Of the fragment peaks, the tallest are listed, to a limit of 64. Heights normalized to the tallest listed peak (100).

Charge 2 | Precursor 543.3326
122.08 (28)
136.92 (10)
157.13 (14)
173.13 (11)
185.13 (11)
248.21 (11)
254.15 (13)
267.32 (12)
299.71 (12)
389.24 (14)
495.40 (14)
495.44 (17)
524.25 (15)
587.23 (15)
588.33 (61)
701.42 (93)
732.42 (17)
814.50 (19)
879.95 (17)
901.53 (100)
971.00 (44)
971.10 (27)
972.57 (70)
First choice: IASLIAQLEK
How sure: high, 99%
Precursor error: +1.3 ppm
Cleavages seen: 6 of 9
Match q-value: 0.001
From protein: Kinesin-like protein (SS50377_10194, V6M085)
Species: Spironucleus salmonicida
Explained peaks:
122.08 (28) (unassigned)
136.92 (10) (unassigned)
157.13 (14) (a2)
173.13 (11) (unassigned)
185.13 (11) (b2)
248.21 (11) (unassigned)
254.15 (13) (b3-H2O)
267.32 (12) (unassigned)
299.71 (12) (unassigned)
389.24 (14) (y3)
495.40 (14) (unassigned)
495.44 (17) (unassigned)
524.25 (15) (unassigned)
587.23 (15) (unassigned)
588.33 (61) (y5)
701.42 (93) (y6)
732.42 (17) (unassigned)
814.50 (19) (y7)
879.95 (17) (unassigned)
901.53 (100) (y8)
971.00 (44) (unassigned)
971.10 (27) (unassigned)
972.57 (70) (y9)

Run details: Source organism: Spironucleus salmonicida. Recorded for this sample: extract: native anti-HA co-immunoprecipitation eluate. The protein sample was treated with trypsin for digestion. Measurements were performed with Orbitrap Fusion Lumos as the instrument.